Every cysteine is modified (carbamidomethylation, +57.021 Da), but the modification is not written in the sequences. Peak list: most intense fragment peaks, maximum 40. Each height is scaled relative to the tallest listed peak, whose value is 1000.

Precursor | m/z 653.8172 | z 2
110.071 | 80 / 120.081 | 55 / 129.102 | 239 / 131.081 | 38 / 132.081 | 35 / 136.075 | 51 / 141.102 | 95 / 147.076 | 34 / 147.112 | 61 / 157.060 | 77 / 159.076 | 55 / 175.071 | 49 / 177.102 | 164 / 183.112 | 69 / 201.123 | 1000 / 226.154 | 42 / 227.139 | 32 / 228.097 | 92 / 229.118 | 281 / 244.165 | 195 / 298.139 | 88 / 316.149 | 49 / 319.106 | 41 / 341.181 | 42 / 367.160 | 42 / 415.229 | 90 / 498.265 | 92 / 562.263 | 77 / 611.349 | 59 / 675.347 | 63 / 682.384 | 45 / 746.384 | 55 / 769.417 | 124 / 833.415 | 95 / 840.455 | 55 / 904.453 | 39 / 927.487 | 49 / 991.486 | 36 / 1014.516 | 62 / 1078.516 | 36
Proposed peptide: DLSSASAIM(+15.99)GNPK
ID confidence: 99%
Lower-ranked matches: none close
Modified residues: oxidation on M9
Chemical formula: C53H91N15O21S
Monoisotopic mass: 1305.6235 Da
Mass error: -2.8 ppm
Matched intensity: 83%
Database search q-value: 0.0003
Neutral mass: 1305.620 Da
Identified fragments: 201.123 (a2), 229.118 (b2), 129.102 (y1-H2O), 244.165 (y2), 769.417 (y8-CH4SO), 833.415 (y8), 498.265 (y5-CH4SO), 415.229 (y4), 298.139 (b3-H2O), 157.060 (internal SS-H2O), 562.263 (y5), 675.347 (y6), 1014.516 (y11-CH4SO), 147.112 (y1), 611.349 (y6-CH4SO), 746.384 (y7), 159.076 (internal SA), 840.455 (y9-CH4SO), 927.487 (y10-CH4SO), 316.149 (b3), 175.071 (internal SS), 682.384 (y7-CH4SO), 341.181 (y3-NH3), 226.154 (y2-H2O), 319.106 (internal M(+15.99)GN), 904.453 (y9), 131.081 (internal SA-CO), 1078.516 (y11), 991.486 (y10), 147.076 (internal SS-CO), 227.139 (y2-NH3)

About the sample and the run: The biological material was derived from Rattus norvegicus. Sample details: method: nanoLC-MS/MS, data-dependent acquisition, label-free. Proteolysis: trypsin.